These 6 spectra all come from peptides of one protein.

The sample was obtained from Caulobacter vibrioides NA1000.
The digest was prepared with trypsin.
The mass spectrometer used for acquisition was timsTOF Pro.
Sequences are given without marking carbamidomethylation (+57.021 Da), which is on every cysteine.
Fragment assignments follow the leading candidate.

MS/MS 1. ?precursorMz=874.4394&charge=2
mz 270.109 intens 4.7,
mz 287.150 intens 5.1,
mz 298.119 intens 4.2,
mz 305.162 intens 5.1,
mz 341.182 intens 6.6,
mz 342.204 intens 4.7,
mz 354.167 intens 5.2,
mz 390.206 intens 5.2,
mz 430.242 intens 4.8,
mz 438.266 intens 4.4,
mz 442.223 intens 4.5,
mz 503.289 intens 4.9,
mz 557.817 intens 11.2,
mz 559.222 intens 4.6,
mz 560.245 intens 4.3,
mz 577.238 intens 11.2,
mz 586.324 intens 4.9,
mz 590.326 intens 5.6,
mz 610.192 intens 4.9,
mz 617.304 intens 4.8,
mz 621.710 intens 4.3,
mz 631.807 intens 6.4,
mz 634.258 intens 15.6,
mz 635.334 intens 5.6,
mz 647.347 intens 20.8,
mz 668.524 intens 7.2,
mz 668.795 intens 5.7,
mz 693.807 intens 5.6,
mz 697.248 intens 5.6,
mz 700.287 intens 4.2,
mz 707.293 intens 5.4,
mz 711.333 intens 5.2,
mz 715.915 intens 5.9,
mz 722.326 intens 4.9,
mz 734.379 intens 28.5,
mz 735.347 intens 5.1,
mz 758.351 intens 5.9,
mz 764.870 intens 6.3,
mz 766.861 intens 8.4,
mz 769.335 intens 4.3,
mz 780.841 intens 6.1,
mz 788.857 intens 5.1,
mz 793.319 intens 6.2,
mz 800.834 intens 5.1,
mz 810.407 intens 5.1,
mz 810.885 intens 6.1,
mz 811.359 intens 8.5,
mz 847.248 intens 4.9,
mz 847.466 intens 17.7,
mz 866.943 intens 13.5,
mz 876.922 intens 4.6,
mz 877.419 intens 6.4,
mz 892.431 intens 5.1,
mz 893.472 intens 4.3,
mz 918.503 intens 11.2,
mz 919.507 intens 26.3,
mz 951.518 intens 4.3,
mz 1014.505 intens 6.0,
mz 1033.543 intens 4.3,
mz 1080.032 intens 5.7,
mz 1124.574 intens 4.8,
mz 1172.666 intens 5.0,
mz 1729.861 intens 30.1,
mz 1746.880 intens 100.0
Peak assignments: y4 390.206 | y5 503.289 | y6 590.326 | y7 647.347 | y8 734.379 | y9 847.466 | y10 918.503 | y12++ 557.817 | y13++ 586.324 | y16++ 810.407 | b4 577.238 | b5 634.258 | b9 1014.505 | y14-NH3++ 635.334 | b2-NH3 298.119 | b4-H2O 559.222 | a2 287.150 | DGP internal 270.109
Sequence: QWFDGPVALSGSIASGR
ID confidence: 99%

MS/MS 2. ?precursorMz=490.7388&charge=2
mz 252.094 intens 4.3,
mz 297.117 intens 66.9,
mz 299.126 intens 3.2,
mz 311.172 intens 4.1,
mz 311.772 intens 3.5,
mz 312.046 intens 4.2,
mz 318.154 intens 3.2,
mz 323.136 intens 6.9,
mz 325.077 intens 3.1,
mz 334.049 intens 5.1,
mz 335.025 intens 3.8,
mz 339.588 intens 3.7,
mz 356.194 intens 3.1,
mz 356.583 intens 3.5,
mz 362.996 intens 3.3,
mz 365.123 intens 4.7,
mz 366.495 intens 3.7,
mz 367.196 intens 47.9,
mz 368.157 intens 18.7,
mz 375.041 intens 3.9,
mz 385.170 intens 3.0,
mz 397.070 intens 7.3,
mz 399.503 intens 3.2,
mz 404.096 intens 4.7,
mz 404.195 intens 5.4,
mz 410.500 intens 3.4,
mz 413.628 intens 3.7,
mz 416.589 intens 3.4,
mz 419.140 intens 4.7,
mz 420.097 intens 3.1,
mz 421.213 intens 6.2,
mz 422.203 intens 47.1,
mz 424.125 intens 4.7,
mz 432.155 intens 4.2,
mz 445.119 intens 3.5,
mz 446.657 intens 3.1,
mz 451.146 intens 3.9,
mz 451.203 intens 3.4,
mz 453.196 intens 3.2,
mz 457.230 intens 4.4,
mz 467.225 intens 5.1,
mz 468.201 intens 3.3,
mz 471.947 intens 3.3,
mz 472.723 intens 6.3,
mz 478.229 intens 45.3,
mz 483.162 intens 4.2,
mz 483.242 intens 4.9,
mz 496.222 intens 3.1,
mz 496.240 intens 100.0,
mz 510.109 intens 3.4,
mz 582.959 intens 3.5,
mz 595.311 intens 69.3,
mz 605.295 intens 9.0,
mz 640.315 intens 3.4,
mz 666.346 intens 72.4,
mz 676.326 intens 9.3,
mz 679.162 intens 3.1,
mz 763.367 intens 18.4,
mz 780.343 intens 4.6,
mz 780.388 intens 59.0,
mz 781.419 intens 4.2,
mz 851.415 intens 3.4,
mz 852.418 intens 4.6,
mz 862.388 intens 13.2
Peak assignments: y3 367.196 | y4 496.240 | y5 595.311 | y6 666.346 | y7 780.388 | y8 851.415 | y4-H2O 478.229 | y7-NH3 763.367 | b3-H2O 297.117 | b4-H2O 368.157 | b5-H2O 467.225 | b5-NH3 468.201 | ANAV internal 356.194
Sequence: EANAVEGYK
ID confidence: 99%

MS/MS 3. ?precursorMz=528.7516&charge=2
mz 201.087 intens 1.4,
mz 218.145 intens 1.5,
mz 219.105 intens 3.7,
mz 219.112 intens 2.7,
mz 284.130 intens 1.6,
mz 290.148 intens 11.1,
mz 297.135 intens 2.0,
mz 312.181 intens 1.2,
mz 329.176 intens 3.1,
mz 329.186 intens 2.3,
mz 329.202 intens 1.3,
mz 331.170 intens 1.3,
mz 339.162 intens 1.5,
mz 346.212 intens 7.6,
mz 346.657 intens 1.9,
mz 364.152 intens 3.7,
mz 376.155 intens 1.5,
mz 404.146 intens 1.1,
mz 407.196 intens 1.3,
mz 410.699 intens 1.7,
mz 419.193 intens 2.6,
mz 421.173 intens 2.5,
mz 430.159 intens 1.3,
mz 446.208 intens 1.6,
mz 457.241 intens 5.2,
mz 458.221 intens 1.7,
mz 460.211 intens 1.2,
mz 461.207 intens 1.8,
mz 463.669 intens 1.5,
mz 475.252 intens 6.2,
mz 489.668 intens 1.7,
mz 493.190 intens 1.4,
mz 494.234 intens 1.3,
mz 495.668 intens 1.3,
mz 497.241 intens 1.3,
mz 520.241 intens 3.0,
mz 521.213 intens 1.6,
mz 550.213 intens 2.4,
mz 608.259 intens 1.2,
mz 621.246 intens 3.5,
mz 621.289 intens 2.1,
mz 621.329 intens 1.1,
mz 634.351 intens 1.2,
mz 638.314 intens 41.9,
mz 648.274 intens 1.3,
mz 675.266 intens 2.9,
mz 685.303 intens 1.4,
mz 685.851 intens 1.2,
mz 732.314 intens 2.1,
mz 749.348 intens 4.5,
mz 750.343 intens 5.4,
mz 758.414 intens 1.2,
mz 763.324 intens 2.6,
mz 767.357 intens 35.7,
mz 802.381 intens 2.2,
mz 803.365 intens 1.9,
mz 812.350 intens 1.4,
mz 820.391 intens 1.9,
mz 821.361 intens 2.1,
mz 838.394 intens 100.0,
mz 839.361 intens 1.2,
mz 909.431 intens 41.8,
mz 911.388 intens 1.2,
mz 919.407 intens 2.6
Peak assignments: y3 346.212 | y4 475.252 | y5 638.314 | y6 767.357 | y7 838.394 | y8 909.431 | b2 219.112 | b3 290.148 | b4 419.193 | b7 839.361 | y3-NH3 329.186 | y4-H2O 457.241 | y4-NH3 458.221 | y5-NH3 621.289 | y6-H2O 749.348 | y7-H2O 820.391 | y7-H2O++ 410.699 | prec-NH3++ 520.241 | AE internal 201.087 | AEY internal 364.152 | YEQ internal 421.173 | AEYE internal 493.190 | EYEQ internal 550.213
Sequence: FAAEYEQAK
ID confidence: 99%

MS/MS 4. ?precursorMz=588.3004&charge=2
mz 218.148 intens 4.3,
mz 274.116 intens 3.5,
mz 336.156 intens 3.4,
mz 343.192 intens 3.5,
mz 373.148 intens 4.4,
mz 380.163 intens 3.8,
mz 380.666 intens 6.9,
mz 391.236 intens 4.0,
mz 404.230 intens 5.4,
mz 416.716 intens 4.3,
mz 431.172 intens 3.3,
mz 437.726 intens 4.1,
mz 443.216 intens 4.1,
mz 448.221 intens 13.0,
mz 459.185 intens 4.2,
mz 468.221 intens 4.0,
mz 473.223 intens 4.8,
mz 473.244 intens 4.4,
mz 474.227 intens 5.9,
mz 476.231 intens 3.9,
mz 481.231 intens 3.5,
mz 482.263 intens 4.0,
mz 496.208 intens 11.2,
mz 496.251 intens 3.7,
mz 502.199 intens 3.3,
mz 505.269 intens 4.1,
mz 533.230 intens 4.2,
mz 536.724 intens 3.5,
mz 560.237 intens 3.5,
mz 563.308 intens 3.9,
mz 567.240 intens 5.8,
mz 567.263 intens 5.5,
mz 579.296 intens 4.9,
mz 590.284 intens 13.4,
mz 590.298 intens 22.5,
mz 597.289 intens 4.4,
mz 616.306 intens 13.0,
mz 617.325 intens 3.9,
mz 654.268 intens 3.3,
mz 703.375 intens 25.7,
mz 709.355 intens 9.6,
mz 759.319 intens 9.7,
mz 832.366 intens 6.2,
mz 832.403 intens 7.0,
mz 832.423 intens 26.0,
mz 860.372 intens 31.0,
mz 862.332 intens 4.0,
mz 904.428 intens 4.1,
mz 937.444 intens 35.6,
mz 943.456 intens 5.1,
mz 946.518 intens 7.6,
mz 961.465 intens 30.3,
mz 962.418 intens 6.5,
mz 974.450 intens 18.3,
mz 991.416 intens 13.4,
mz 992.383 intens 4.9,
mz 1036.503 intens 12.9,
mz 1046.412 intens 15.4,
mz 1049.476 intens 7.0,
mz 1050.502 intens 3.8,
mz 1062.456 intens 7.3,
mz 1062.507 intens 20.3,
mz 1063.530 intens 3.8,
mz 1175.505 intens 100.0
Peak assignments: y3 448.221 | y5 590.298 | y6 703.375 | y7 832.423 | y7++ 416.716 | y8 961.465 | y8++ 481.231 | y9 1062.507 | b4 473.223 | y6-H2O++ 343.192 | y8-H2O 943.456 | prec-H2O++ 579.296 | EELA internal 443.216
Sequence: ITEELAAWDK
ID confidence: 99%

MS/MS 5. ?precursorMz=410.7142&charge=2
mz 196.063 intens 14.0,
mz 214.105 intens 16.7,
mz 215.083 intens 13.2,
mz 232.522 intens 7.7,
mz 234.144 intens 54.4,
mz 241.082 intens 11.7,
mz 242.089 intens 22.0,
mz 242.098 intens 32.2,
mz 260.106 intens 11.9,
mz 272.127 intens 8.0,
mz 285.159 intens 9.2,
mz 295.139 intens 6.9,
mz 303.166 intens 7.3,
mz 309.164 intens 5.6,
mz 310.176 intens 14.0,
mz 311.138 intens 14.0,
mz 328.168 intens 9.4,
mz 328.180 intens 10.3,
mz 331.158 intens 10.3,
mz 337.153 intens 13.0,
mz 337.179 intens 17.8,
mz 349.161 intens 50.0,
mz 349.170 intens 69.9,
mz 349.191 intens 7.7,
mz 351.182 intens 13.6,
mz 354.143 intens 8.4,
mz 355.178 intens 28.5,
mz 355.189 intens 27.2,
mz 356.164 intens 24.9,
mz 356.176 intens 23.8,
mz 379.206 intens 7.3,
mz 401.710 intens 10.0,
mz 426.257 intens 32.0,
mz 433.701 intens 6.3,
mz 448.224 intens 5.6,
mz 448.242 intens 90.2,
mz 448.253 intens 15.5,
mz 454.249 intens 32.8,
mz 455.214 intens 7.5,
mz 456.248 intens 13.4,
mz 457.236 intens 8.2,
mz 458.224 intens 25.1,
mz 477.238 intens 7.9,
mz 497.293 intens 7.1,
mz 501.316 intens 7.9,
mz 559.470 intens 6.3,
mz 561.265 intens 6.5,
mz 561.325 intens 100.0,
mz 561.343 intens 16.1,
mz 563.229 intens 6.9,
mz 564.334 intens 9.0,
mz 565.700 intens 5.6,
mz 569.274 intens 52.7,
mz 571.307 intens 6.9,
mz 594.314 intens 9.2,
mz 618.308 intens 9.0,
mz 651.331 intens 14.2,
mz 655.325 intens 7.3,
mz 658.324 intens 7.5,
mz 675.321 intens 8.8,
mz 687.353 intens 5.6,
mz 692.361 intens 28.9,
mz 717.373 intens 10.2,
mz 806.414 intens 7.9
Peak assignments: y2 234.144 | y3 349.170 | y4 448.242 | y5 561.325 | y6 692.361 | b2 260.106 | y3-H2O 331.158 | b2-H2O 242.098 | b3-H2O 355.178 | b3-NH3 356.164 | b4-H2O 454.249 | b5-H2O 569.274 | prec-H2O++ 401.710
Sequence: QMIVDSK
ID confidence: 99%

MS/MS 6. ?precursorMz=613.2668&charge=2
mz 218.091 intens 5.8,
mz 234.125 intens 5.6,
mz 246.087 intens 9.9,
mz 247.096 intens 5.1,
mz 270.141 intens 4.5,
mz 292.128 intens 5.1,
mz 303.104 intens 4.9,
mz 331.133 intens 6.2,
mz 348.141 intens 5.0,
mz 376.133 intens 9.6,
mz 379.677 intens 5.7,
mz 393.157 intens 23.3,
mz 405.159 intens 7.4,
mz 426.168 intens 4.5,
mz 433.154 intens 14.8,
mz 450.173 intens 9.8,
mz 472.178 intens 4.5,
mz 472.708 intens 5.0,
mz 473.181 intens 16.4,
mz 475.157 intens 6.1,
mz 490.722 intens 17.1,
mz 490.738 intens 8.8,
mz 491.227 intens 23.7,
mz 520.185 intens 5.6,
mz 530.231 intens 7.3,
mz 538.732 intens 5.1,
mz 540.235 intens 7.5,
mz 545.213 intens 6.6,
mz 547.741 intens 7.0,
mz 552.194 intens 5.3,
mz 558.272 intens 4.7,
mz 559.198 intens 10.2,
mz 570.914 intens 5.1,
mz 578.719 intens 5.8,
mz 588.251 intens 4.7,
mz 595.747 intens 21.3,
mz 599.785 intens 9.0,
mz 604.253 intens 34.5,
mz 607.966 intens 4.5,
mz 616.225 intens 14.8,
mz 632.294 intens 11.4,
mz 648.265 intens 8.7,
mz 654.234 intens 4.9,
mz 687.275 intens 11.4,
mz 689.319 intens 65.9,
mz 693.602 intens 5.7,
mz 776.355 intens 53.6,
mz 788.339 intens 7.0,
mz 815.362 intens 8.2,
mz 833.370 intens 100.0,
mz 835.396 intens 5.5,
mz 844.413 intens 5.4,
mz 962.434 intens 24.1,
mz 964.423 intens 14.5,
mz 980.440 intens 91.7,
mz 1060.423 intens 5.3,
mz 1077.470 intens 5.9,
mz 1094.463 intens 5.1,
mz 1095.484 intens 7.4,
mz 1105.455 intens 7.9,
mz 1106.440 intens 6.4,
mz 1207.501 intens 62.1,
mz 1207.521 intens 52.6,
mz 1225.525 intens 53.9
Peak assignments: y6 632.294 | y7 689.319 | y8 776.355 | y9 833.370 | y10 980.440 | y10++ 490.722 | y11 1094.463 | y11++ 547.741 | b2 246.087 | b3 393.157 | b4 450.173 | y8-H2O++ 379.677 | y9-H2O 815.362 | y10-H2O 962.434 | y11-NH3 1077.470 | y11-H2O++ 538.732 | b3-NH3 376.133 | b4-NH3 433.154 | b5-NH3 520.185 | a2 218.091 | prec-H2O++ 604.253 | prec 1225.525 | FGS internal 292.128
Sequence: MNFGSGGNQDAK
ID confidence: 99%

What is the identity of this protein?
Nitropropane dioxygenase/trans-enoyl-CoA reductase family protein (CCNA_02457, A0A0H3CC55).

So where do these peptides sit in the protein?
ITEELAAWDK (59-68), QWFDGPVALSGSIASGR (173-189), EANAVEGYK (213-221), QMIVDSK (222-228), MNFGSGGNQDAK (268-279), FAAEYEQAK (307-315).

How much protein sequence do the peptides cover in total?
Covered: 64 of 335 residues = 19%.